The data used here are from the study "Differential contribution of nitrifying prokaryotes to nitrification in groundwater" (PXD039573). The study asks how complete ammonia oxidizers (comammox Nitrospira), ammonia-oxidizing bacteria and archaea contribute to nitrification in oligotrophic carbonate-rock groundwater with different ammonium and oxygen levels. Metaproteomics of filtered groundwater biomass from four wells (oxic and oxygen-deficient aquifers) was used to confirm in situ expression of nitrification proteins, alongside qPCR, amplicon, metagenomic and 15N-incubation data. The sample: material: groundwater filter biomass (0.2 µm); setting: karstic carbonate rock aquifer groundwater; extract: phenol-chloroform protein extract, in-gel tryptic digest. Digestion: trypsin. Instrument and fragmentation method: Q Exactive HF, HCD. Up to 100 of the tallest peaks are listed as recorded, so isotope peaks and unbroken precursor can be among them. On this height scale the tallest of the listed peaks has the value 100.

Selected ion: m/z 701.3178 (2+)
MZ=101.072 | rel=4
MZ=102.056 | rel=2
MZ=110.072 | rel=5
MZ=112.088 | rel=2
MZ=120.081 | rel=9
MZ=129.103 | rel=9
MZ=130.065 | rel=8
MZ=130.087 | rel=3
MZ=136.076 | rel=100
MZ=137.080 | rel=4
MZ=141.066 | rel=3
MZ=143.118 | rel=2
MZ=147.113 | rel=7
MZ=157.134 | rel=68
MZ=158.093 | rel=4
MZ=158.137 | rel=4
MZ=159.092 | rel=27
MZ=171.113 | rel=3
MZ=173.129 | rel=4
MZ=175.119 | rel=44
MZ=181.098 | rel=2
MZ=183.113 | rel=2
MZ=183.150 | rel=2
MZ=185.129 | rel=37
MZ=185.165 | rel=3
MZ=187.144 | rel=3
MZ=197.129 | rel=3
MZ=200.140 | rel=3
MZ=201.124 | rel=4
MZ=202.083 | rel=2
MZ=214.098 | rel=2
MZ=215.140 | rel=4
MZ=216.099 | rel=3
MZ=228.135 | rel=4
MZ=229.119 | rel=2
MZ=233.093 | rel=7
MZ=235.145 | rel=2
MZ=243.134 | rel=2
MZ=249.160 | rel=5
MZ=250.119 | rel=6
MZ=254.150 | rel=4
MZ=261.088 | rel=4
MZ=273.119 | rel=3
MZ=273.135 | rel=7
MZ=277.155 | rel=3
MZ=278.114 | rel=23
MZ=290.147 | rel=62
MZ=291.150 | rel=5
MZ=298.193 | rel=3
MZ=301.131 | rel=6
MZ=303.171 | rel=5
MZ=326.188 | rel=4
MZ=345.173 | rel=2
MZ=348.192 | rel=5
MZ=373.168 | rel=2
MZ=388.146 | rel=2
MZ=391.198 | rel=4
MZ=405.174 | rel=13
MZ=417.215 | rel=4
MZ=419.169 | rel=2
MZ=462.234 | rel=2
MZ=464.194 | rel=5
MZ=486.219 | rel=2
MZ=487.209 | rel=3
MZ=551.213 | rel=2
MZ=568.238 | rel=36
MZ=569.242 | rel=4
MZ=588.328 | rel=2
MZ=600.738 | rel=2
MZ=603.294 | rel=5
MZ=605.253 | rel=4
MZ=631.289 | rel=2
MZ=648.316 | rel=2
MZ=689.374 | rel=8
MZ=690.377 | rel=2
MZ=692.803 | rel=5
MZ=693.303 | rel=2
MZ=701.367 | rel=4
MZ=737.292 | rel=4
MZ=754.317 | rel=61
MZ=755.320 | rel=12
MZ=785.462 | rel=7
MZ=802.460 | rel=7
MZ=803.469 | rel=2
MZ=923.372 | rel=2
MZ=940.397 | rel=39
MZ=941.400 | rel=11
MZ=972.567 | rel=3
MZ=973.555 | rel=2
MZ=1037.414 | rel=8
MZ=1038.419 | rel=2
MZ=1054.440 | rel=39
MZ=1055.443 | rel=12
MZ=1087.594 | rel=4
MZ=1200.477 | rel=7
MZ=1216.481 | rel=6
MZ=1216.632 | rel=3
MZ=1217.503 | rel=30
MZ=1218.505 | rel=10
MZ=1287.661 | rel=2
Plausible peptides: {"ALYNWWYDDR": "99%"}
Modified residues: none
Formula: C67H84N16O18
Bonds covered: 8 of 9
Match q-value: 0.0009
Neutral mass: 1400.621 Da
Residues whose order the peaks leave open: A1-L2
Matched peaks: 112.088 -> R-NH3 immonium, 136.076 -> Y immonium, 137.080 -> Y immonium M+1, 157.134 -> a2, 158.093 -> y1-NH3, 158.137 -> a2 M+1, 159.092 -> W immonium, 175.119 -> y1, 185.129 -> b2, 249.160 -> LY-CO internal, 250.119 -> YN-CO internal, 273.119 -> y2-NH3, 273.135 -> NW-CO internal, 277.155 -> LY internal, 278.114 -> YN internal, 290.147 -> y2, 291.150 -> y2 M+1, 301.131 -> NW internal, 345.173 -> WW-CO internal, 348.192 -> b3, 373.168 -> WW internal, 388.146 -> y3-NH3, 391.198 -> LYN internal, 405.174 -> y3, 462.234 -> b4, 464.194 -> YNW internal, 487.209 -> NWW internal, 551.213 -> y4-NH3, 568.238 -> y4, 569.242 -> y4 M+1, 600.738 -> y8-NH3 2+, 631.289 -> b5-NH3, 648.316 -> b5, 692.803 -> prec-NH3 2+, 693.303 -> prec-NH3 2+ M+1, 737.292 -> y5-NH3, 754.317 -> y5, 755.320 -> y5 M+1, 923.372 -> y6-NH3, 940.397 -> y6, 941.400 -> y6 M+1, 1037.414 -> y7-NH3, 1038.419 -> y7-NH3 M+1, 1054.440 -> y7, 1055.443 -> y7 M+1, 1200.477 -> y8-NH3, 1217.503 -> y8, 1218.505 -> y8 M+1